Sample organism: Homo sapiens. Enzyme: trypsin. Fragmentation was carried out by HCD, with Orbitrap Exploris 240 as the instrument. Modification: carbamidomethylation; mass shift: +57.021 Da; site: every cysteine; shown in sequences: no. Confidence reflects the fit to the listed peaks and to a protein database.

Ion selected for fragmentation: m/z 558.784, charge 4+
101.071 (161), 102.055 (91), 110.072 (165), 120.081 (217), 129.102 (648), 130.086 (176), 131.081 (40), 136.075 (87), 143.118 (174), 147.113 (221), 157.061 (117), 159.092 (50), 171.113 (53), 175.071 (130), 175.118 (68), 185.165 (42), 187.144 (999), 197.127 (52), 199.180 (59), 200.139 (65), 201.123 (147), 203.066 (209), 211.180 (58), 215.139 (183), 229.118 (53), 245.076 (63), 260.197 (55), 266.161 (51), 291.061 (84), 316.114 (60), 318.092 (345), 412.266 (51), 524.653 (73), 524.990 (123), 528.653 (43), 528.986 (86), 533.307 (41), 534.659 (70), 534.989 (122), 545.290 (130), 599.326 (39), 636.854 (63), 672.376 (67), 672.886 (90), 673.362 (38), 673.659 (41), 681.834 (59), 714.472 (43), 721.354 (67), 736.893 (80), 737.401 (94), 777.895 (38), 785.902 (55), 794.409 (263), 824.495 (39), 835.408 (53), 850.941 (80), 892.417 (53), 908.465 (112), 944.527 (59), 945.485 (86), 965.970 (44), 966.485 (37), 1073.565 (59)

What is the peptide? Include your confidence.
TLSDDLDEAAKEFQEKHKK
Match probability: 99%

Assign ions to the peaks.
mz,ion
101.071,immonium Q
102.055,immonium E
110.072,immonium H
120.081,immonium F
129.102,y1-18
130.086,y1-17
147.113,y1
175.071,internal SD-28
187.144,a2
197.127,b2-18
200.139,internal AK
201.123,internal LS
203.066,internal SD
215.139,b2
229.118,internal DL
245.076,internal DE
266.161,internal KH
316.114,internal DEA
318.092,internal SDD
412.266,y3
636.854,y10^2
672.376,y11^2
736.893,y12^2
737.401,y12^2+i
785.902,y13-17^2
794.409,y13^2
850.941,y14^2
908.465,y15^2
944.527,y7
965.970,y16^2
1073.565,y8